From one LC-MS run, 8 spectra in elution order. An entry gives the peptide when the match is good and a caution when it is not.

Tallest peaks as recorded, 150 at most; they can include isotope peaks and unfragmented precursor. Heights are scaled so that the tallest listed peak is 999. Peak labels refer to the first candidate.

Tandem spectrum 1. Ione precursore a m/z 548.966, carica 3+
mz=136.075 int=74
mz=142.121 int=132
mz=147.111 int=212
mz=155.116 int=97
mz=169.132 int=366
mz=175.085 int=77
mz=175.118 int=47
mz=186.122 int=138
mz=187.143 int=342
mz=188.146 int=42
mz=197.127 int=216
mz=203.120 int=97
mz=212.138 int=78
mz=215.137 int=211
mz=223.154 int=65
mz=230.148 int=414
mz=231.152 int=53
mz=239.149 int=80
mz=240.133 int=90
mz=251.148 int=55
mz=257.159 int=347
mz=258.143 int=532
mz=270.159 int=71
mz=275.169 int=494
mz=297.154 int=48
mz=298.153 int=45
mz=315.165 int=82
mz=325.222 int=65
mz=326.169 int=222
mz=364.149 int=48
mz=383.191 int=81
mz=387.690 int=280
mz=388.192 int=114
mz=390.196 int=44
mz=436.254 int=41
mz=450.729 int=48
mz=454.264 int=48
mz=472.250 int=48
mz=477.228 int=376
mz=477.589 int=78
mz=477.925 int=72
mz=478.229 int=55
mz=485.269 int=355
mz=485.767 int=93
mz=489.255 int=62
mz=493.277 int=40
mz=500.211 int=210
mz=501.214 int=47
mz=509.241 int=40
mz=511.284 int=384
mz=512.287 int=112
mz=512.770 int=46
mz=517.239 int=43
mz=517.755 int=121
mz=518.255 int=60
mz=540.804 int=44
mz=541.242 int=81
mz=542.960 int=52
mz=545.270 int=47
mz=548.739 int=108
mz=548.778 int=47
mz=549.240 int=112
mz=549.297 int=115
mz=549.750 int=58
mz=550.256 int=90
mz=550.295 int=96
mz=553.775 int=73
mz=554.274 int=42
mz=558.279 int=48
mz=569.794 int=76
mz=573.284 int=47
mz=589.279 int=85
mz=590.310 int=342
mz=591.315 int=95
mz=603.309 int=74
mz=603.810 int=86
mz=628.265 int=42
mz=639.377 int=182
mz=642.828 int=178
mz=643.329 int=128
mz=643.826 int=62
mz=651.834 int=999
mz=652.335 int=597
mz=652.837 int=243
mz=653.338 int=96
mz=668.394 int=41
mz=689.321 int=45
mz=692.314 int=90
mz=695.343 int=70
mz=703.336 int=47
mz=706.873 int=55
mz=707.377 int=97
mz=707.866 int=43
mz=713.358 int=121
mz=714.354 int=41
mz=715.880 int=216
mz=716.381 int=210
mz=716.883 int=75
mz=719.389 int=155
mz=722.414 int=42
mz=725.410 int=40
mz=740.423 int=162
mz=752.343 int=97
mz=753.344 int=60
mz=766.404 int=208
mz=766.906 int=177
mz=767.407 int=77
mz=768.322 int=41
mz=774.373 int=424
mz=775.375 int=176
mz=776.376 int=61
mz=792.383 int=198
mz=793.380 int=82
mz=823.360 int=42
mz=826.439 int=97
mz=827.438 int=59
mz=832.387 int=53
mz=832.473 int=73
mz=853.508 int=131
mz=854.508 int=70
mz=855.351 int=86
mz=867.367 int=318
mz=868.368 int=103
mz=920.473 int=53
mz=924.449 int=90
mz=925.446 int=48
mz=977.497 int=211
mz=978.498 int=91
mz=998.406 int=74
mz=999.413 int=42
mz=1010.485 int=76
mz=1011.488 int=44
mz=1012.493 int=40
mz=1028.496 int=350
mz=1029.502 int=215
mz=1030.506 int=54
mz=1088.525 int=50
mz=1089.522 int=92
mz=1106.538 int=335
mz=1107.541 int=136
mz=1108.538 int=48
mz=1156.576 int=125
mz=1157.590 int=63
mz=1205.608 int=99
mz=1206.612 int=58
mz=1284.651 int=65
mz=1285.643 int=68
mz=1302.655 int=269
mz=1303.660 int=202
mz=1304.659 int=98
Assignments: 147.111 -> y(1) | 275.169 -> y(2) | 390.196 -> y(3) | 477.228 -> y(4) | 590.310 -> y(5) | 792.383 -> y(6) | 920.473 -> y(7) | 977.497 -> y(8) | 489.255 -> y(8)^2 | 1106.538 -> y(9) | 553.775 -> y(9)^2 | 1205.608 -> y(10) | 603.309 -> y(10)^2 | 1302.655 -> y(11) | 651.834 -> y(11)^2 | 715.880 -> y(12)^2 | 477.589 -> y(12)^3 | 766.404 -> y(13)^2 | 215.137 -> b(2) | 668.394 -> b(6) | 725.410 -> b(7) | 853.508 -> b(8) | 257.159 -> y(2)-H2O | 258.143 -> y(2)-NH3 | 573.284 -> y(5)-NH3 | 774.373 -> y(6)-H2O | 387.690 -> y(6)-H2O^2 | 1088.525 -> y(9)-H2O | 1089.522 -> y(9)-NH3 | 1284.651 -> y(11)-H2O | 1285.643 -> y(11)-NH3 | 642.828 -> y(11)-H2O^2 | 706.873 -> y(12)-H2O^2 | 197.127 -> b(2)-H2O | 325.222 -> b(3)-H2O | 187.143 -> a(2) | 542.960 -> precursor-H2O^3 | 186.122 -> int(GK) | 212.138 -> int(TK-H2O) | 230.148 -> int(TK) | 297.154 -> int(EGK-H2O) | 315.165 -> int(EGK) | 326.169 -> int(PVE) | 383.191 -> int(PVEG) | 388.192 -> int(GKW[+15.9949]) | 454.264 -> int(KPVE) | 511.284 -> int(PVEGK) | 517.239 -> int(EGKW[+15.9949]) | 713.358 -> int(PVEGKW[+15.9949]) | 188.146 -> a(2) iso1 | 231.152 -> int(TK) iso1 | 477.925 -> y(12)^3 iso1 | 478.229 -> y(4) iso1 | 512.287 -> int(PVEGK) iso1 | 554.274 -> y(9)^2 iso1 | 591.315 -> y(5) iso1 | 603.810 -> y(10)^2 iso1 | 643.329 -> y(11)-H2O^2 iso1 | 643.826 -> y(11)-H2O^2 iso2 | 652.335 -> y(11)^2 iso1 | 652.837 -> y(11)^2 iso2 | 653.338 -> y(11)^2 iso3 | 716.381 -> y(12)^2 iso1 | 716.883 -> y(12)^2 iso2 | 766.906 -> y(13)^2 iso1 | 767.407 -> y(13)^2 iso2 | 775.375 -> y(6)-H2O iso1 | 776.376 -> y(6)-H2O iso2 | 793.380 -> y(6) iso1 | 854.508 -> b(8) iso1 | 978.498 -> y(8) iso1 | 1107.541 -> y(9) iso1 | 1108.538 -> y(9) iso2 | 1206.612 -> y(10) iso1 | 1303.660 -> y(11) iso1 | 1304.659 -> y(11) iso2
Peptide: ITKPVEGKW[+15.9949]ISDQK
Probability: 90%

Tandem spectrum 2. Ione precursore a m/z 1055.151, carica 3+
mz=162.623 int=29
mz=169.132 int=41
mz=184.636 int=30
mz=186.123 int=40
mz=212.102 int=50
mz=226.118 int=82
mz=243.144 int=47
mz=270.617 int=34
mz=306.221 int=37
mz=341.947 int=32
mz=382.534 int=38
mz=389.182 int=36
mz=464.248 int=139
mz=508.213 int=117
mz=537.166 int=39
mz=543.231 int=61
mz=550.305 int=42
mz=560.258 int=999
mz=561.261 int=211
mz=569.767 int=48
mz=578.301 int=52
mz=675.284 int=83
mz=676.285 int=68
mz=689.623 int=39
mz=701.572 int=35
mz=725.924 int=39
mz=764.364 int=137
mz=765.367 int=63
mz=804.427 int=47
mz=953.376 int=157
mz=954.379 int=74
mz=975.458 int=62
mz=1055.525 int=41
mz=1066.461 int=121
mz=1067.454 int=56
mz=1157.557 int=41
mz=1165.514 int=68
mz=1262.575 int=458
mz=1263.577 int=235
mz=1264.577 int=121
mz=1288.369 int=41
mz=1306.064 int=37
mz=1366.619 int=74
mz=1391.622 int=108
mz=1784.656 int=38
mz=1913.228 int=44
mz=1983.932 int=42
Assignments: 560.258 -> y(5) | 675.284 -> y(6) | 953.376 -> y(8) | 1066.461 -> y(9) | 1165.514 -> y(10) | 1262.575 -> y(11) | 1391.622 -> y(12) | 186.123 -> b(2) | 578.301 -> b(6) | 764.364 -> b(8) | 975.458 -> b(10) | 569.767 -> b(11)^2 | 1366.619 -> b(13) | 543.231 -> y(5)-NH3 | 550.305 -> a(6) | 212.102 -> int(PN) | 226.118 -> int(PAG) | 243.144 -> int(NK) | 508.213 -> int(PSHAD) | 561.261 -> y(5) iso1 | 676.285 -> y(6) iso1 | 765.367 -> b(8) iso1 | 954.379 -> y(8) iso1 | 1263.577 -> y(11) iso1 | 1264.577 -> y(11) iso2
Peptide: GKAPSHADPNYIDYNKEPVIYDDPAGC[+57.0215]R picked at isotope +1
Probability: 90%

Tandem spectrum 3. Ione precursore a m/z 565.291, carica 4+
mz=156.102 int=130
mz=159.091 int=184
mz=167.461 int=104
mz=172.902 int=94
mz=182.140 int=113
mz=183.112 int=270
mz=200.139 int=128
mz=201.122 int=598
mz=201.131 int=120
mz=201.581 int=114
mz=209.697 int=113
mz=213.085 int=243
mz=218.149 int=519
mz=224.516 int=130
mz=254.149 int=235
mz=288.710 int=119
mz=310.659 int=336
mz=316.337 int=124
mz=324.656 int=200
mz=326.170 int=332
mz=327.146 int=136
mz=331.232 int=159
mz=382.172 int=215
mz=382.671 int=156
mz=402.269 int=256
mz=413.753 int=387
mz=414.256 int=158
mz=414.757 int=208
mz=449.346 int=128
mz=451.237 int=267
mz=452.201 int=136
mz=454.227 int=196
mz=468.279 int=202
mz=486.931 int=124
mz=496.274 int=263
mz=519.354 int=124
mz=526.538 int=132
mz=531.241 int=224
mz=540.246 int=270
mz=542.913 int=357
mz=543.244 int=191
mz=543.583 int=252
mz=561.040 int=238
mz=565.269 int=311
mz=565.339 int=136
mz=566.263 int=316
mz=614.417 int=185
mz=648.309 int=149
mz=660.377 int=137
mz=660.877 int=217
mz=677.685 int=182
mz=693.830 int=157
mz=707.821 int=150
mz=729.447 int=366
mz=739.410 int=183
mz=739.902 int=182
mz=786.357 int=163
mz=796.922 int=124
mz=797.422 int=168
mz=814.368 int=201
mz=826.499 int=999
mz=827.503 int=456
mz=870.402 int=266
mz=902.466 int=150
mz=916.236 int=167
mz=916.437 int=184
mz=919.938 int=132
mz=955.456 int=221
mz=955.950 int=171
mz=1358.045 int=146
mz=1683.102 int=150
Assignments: 218.149 -> y(2) | 331.232 -> y(3) | 402.269 -> y(4) | 614.417 -> y(6) | 729.447 -> y(7) | 826.499 -> y(8) | 413.753 -> y(8)^2 | 660.377 -> y(12)^2 | 739.410 -> y(14)^2 | 796.922 -> y(15)^2 | 200.139 -> y(2)-H2O | 454.227 -> b(4)-H2O | 324.656 -> b(6)-H2O^2 | 382.172 -> b(7)-H2O^2 | 707.821 -> b(13)-H2O^2 | 870.402 -> b(16)-H2O^2 | 919.938 -> b(17)-H2O^2 | 955.456 -> b(18)-H2O^2 | 201.122 -> a(2) | 561.040 -> precursor-NH3^4 | 213.085 -> int(PD) | 326.170 -> int(PDL) | 496.274 -> int(PDLVA) | 159.091 -> immonium W | 382.671 -> b(7)-H2O^2 iso1 | 414.256 -> y(8)^2 iso1 | 660.877 -> y(12)^2 iso1 | 797.422 -> y(15)^2 iso1 | 827.503 -> y(8) iso1 | 955.950 -> b(18)-H2O^2 iso1
Peptide: EVKN[+0.9840]GHDGTWVAHPDLVAIAK
Probability: 90%

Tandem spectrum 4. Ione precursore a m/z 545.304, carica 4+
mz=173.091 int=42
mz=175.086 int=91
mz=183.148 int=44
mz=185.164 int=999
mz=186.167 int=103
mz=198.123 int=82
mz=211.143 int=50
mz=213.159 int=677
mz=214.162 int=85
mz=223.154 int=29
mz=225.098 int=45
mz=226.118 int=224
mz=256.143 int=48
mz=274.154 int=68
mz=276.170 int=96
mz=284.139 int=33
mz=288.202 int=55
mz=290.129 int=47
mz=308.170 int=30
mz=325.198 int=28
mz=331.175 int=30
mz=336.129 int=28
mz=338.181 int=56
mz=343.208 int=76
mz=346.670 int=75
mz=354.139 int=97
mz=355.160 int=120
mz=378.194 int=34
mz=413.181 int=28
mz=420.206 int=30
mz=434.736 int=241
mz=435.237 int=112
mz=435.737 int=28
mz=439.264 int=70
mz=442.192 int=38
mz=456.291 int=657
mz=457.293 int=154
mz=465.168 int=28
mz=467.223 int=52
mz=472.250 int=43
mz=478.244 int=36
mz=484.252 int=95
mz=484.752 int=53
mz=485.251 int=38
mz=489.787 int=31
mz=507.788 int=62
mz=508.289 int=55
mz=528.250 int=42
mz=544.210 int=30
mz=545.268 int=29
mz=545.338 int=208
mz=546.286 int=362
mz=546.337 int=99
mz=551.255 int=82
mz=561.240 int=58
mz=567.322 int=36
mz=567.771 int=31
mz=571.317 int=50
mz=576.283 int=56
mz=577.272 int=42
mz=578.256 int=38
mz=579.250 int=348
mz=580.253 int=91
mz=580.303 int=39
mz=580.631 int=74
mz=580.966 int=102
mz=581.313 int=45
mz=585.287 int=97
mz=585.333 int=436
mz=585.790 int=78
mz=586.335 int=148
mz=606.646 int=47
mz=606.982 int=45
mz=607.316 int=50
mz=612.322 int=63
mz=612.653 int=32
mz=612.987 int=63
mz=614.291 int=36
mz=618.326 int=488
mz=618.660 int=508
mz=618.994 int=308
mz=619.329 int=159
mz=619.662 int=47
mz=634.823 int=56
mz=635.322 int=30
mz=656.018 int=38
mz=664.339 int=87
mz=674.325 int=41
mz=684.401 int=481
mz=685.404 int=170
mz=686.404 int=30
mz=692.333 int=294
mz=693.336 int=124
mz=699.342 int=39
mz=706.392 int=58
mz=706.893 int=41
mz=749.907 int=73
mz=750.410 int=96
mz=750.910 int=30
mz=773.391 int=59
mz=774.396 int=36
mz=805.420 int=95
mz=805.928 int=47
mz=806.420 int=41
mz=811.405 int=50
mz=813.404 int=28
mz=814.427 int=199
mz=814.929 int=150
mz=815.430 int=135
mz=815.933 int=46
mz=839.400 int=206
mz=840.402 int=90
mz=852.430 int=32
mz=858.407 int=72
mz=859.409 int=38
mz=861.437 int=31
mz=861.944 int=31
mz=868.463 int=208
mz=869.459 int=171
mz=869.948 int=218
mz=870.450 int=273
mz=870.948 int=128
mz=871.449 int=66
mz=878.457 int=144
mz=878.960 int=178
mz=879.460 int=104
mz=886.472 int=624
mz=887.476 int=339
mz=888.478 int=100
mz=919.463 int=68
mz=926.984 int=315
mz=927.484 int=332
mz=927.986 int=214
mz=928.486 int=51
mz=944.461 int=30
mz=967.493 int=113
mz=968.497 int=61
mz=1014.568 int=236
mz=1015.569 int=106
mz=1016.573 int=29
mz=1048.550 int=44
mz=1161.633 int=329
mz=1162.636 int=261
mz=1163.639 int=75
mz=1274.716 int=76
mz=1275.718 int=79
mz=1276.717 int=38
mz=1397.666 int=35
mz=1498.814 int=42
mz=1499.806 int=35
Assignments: 288.202 -> y(2) | 456.291 -> y(4) | 585.333 -> y(5) | 684.401 -> y(6) | 886.472 -> y(7) | 1014.568 -> y(8) | 507.788 -> y(8)^2 | 1161.633 -> y(9) | 1274.716 -> y(10) | 706.392 -> y(11)^2 | 1498.814 -> y(12) | 749.907 -> y(12)^2 | 814.427 -> y(13)^2 | 878.457 -> y(14)^2 | 926.984 -> y(15)^2 | 618.326 -> y(15)^3 | 656.018 -> y(16)^3 | 213.159 -> b(2) | 439.264 -> y(4)-NH3 | 567.322 -> y(5)-H2O | 868.463 -> y(7)-H2O | 434.736 -> y(7)-H2O^2 | 805.420 -> y(13)-H2O^2 | 869.948 -> y(14)-NH3^2 | 185.164 -> a(2) | 183.148 -> int(IP-CO) | 198.123 -> int(PQ-CO) | 211.143 -> int(IP) | 225.098 -> int(SH) | 226.118 -> int(PQ) | 276.170 -> int(FK) | 325.198 -> int(PAR) | 331.175 -> int(KW[+15.9949]) | 336.129 -> int(ESH-H2O) | 338.181 -> int(SHI) | 354.139 -> int(ESH) | 355.160 -> int(PQE) | 442.192 -> int(PQES) | 467.223 -> int(ESHI) | 478.244 -> int(FKW[+15.9949]) | 485.251 -> int(SHIF) | 579.250 -> int(PQESH) | 692.333 -> int(PQESHI) | 186.167 -> a(2) iso1 | 214.162 -> b(2) iso1 | 435.237 -> y(7)-H2O^2 iso1 | 435.737 -> y(7)-H2O^2 iso2 | 457.293 -> y(4) iso1 | 508.289 -> y(8)^2 iso1 | 580.253 -> int(PQESH) iso1 | 586.335 -> y(5) iso1 | 618.660 -> y(15)^3 iso1 | 618.994 -> y(15)^3 iso2 | 619.329 -> y(15)^3 iso3 | 685.404 -> y(6) iso1 | 686.404 -> y(6) iso2 | 693.336 -> int(PQESHI) iso1 | 706.893 -> y(11)^2 iso1 | 750.410 -> y(12)^2 iso1 | 750.910 -> y(12)^2 iso2 | 805.928 -> y(13)-H2O^2 iso1 | 814.929 -> y(13)^2 iso1 | 815.430 -> y(13)^2 iso2 | 815.933 -> y(13)^2 iso3 | 869.459 -> y(7)-H2O iso1 | 870.450 -> y(14)-NH3^2 iso1 | 870.948 -> y(14)-NH3^2 iso2 | 871.449 -> y(14)-NH3^2 iso3 | 878.960 -> y(14)^2 iso1 | 879.460 -> y(14)^2 iso2 | 887.476 -> y(7) iso1 | 888.478 -> y(7) iso2 | 927.484 -> y(15)^2 iso1 | 927.986 -> y(15)^2 iso2 | 928.486 -> y(15)^2 iso3 | 1015.569 -> y(8) iso1 | 1016.573 -> y(8) iso2 | 1162.636 -> y(9) iso1 | 1163.639 -> y(9) iso2 | 1275.718 -> y(10) iso1 | 1276.717 -> y(10) iso2 | 1499.806 -> y(12) iso1
Peptide: IVIPQESHIFKW[+15.9949]VEPARL
Probability: 75%

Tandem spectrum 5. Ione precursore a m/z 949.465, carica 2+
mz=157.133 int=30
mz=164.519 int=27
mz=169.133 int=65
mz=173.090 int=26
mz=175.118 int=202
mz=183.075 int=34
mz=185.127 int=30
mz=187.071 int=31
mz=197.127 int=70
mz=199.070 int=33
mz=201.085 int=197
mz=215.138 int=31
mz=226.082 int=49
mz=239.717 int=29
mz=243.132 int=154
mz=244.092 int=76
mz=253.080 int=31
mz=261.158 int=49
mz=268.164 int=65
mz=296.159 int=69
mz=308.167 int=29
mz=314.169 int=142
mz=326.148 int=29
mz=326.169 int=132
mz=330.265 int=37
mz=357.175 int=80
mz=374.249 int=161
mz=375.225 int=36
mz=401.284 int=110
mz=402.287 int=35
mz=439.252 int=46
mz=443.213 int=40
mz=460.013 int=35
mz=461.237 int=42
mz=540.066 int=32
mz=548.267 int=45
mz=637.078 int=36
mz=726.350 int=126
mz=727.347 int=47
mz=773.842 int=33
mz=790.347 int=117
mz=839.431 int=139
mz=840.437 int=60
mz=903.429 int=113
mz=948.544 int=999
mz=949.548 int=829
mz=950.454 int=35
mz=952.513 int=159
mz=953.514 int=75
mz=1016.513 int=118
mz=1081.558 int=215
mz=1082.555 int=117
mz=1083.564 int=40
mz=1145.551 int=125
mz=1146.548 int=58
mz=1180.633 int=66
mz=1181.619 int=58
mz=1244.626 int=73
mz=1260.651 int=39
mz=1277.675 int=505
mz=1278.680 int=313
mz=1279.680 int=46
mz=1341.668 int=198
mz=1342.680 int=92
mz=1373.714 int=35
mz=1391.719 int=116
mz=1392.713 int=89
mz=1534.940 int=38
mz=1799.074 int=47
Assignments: 175.118 -> y(1) | 374.249 -> y(3) | 790.347 -> y(7) | 903.429 -> y(8) | 1016.513 -> y(9) | 1145.551 -> y(10) | 1244.626 -> y(11) | 1341.668 -> y(12) | 201.085 -> b(2) | 314.169 -> b(3) | 443.213 -> b(4) | 726.350 -> y(7)-CH4SO | 839.431 -> y(8)-CH4SO | 952.513 -> y(9)-CH4SO | 1081.558 -> y(10)-CH4SO | 1277.675 -> y(12)-CH4SO | 1391.719 -> y(13)-CH4SO | 183.075 -> b(2)-H2O | 296.159 -> b(3)-H2O | 173.090 -> a(2) | 244.092 -> int(GDA) | 326.169 -> int(PVE) | 357.175 -> int(LEN) | 439.252 -> int(PVEL) | 727.347 -> y(7)-CH4SO iso1 | 840.437 -> y(8)-CH4SO iso1 | 953.514 -> y(9)-CH4SO iso1 | 1082.555 -> y(10)-CH4SO iso1 | 1083.564 -> y(10)-CH4SO iso2 | 1146.548 -> y(10) iso1 | 1278.680 -> y(12)-CH4SO iso1 | 1279.680 -> y(12)-CH4SO iso2 | 1342.680 -> y(12) iso1 | 1392.713 -> y(13)-CH4SO iso1
Peptide: EALENPVELLM[+15.9949]N[-17.0265]GDAKR
Probability: 70%

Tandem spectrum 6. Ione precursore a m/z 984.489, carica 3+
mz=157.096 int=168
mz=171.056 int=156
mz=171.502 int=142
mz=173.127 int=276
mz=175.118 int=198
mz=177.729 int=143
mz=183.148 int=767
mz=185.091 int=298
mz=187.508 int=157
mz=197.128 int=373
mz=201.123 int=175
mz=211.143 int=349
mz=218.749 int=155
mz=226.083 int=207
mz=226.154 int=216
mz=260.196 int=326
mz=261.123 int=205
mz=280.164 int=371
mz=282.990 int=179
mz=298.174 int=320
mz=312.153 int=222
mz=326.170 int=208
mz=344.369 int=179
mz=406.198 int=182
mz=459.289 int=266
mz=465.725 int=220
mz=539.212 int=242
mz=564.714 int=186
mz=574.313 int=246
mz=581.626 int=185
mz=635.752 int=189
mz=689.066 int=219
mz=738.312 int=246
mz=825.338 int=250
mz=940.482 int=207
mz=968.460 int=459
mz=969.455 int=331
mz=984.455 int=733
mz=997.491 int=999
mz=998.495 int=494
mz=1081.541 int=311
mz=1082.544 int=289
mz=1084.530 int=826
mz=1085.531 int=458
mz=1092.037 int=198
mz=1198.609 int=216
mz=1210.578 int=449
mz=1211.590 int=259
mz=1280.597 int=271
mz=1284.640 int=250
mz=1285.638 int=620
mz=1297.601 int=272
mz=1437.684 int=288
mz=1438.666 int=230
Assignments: 260.196 -> y(2) | 459.289 -> y(4) | 574.313 -> y(5) | 997.491 -> y(8) | 1084.530 -> y(9) | 1284.640 -> y(11) | 968.460 -> b(9) | 1081.541 -> b(10) | 1210.578 -> b(11) | 1297.601 -> b(12) | 185.091 -> b(2)-H2O | 1280.597 -> b(12)-NH3 | 1437.684 -> b(14)-H2O | 1438.666 -> b(14)-NH3 | 280.164 -> int(SPI-H2O) | 298.174 -> int(SPI) | 539.212 -> int(PYYD) | 969.455 -> b(9) iso1 | 998.495 -> y(8) iso1 | 1082.544 -> b(10) iso1 | 1085.531 -> y(9) iso1 | 1211.590 -> b(11) iso1 | 1285.638 -> y(11) iso1
Peptide: TTAILHGC[+57.0215]NIESASPISISPYYDQAIK picked at isotope +2
Probability: 90%

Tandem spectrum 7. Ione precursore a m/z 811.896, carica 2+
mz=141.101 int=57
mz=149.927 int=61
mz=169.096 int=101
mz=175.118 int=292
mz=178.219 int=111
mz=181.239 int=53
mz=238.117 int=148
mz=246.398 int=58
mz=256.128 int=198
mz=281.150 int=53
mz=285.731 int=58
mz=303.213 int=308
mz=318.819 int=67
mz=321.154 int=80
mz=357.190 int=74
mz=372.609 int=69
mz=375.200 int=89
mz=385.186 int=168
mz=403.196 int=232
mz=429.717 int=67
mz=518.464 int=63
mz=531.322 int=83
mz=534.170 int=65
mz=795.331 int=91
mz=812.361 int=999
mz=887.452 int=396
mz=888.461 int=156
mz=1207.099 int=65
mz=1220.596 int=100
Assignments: 175.118 -> y(1) | 303.213 -> y(2) | 531.322 -> y(4) | 887.452 -> y(8) | 1220.596 -> y(10) | 169.096 -> b(2) | 256.128 -> b(3) | 403.196 -> b(4) | 238.117 -> b(3)-H2O | 385.186 -> b(4)-H2O | 141.101 -> a(2) | 375.200 -> a(4) | 888.461 -> y(8) iso1
Peptide: [+26.0157]-AASFFWPGSDIDKR
Probability: 90%

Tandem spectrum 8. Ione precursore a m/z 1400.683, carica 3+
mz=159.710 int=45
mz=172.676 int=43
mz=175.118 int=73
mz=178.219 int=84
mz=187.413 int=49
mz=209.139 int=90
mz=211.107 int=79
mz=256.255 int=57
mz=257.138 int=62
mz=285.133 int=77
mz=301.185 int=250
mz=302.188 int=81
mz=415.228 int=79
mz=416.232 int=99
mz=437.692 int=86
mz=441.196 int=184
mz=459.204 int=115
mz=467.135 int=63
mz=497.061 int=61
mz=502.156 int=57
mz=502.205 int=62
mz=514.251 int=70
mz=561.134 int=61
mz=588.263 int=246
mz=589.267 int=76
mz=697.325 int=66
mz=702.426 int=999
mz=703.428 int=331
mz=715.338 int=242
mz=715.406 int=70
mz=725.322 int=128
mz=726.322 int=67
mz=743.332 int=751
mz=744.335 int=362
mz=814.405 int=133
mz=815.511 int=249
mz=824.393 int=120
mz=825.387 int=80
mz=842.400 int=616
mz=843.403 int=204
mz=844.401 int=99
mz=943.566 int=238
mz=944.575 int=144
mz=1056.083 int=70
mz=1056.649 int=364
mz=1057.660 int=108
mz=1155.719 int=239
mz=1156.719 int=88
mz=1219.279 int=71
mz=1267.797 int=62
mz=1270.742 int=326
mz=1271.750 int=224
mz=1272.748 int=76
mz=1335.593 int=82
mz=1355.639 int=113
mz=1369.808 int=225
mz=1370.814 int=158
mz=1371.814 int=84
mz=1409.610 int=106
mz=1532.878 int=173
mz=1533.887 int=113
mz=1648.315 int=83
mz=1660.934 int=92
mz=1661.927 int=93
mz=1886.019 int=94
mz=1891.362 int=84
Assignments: 175.118 -> y(1) | 702.426 -> y(6) | 815.511 -> y(7) | 943.566 -> y(8) | 1056.649 -> y(9) | 1155.719 -> y(10) | 1270.742 -> y(11) | 1369.808 -> y(12) | 1532.878 -> y(13) | 1660.934 -> y(14) | 459.204 -> b(4) | 743.332 -> b(6) | 842.400 -> b(7) | 1355.639 -> b(12) | 211.107 -> b(2)-H2O | 441.196 -> b(4)-H2O | 588.263 -> b(5)-H2O | 725.322 -> b(6)-H2O | 824.393 -> b(7)-H2O | 715.338 -> a(6) | 814.405 -> a(7) | 257.138 -> int(FH-CO) | 285.133 -> int(FH) | 514.251 -> int(PTVTD) | 589.267 -> b(5)-H2O iso1 | 703.428 -> y(6) iso1 | 726.322 -> b(6)-H2O iso1 | 744.335 -> b(6) iso1 | 843.403 -> b(7) iso1 | 844.401 -> b(7) iso2 | 944.575 -> y(8) iso1 | 1057.660 -> y(9) iso1 | 1156.719 -> y(10) iso1 | 1271.750 -> y(11) iso1 | 1272.748 -> y(11) iso2 | 1370.814 -> y(12) iso1 | 1371.814 -> y(12) iso2 | 1533.887 -> y(13) iso1 | 1661.927 -> y(14) iso1
Peptide: [+42.0106]-VSETFHVPTVTDIHTNEDADM[+15.9949]AAQYVDVLQIPAFLVR
Probability: 35%

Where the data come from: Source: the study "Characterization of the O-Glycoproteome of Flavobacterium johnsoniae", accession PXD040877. Taxonomy: Flavobacterium johnsoniae UW101. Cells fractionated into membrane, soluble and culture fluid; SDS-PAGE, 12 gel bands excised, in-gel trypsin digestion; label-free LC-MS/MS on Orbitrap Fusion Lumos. Sample details: strain: UW101; material: soluble fraction; extract: SDS-PAGE gel bands, trypsin digest. Proteins were proteolysed with trypsin. Acquisition instrument: Orbitrap Fusion Lumos.